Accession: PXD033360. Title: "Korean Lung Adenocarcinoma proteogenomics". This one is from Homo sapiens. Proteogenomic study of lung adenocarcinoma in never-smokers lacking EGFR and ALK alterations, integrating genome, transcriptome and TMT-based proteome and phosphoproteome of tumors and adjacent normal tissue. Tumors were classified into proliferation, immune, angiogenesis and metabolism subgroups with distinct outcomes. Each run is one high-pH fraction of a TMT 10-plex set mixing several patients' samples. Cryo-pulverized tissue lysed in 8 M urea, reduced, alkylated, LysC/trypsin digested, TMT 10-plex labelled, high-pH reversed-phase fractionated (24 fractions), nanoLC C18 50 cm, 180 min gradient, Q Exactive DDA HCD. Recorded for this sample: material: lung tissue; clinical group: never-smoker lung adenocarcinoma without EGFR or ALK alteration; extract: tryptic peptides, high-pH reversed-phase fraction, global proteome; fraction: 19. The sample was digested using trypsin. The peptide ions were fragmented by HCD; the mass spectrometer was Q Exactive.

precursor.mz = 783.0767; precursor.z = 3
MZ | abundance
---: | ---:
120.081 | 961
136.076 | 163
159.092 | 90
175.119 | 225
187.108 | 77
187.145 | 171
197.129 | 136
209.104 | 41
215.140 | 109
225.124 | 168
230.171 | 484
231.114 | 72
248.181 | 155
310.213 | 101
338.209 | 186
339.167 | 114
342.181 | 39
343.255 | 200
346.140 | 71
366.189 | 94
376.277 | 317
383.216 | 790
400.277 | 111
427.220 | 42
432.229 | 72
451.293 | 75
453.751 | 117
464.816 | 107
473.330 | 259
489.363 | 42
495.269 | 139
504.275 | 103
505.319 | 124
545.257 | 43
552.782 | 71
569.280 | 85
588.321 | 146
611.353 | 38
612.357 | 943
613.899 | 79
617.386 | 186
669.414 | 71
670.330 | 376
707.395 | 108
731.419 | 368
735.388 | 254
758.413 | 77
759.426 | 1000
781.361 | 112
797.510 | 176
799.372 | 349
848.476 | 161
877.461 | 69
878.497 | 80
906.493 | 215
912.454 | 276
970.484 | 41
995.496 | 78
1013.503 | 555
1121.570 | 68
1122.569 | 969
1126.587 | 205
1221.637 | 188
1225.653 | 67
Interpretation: (tmt)-LGPDFFTDVITIETADHAR [99%]
Elemental formula: C103[13C]4H164N25[15N]O33
Monoisotopic mass: 2346.2059 Da
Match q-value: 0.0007
From protein: Major vault protein (MVP, Q14764)
Taxon: Homo sapiens
Precursor neutral mass: 2346.208 Da
Stretches of unproven order: P3-D4, T7-D8, A15-D16, H17-A18
Peaks accounted for:
mz,ion
759.426,b5
1122.569,b8
120.081,immonium F
612.357,b4
383.216,y3
1013.503,y9
230.171,cleaved tag
670.330,y6
799.372,y7
912.454,y8
175.119,y1
906.493,b6
1126.587,y10
343.255,b1
1221.637,b9
187.145,int(IT-CO)
197.129,int(IT-H2O)
781.361,y7-H2O
400.277,b2
215.140,int(IT)
366.189,y3-NH3
569.280,y5
878.497,a6
995.496,y9-H2O
1225.653,y11
209.104,int(HA)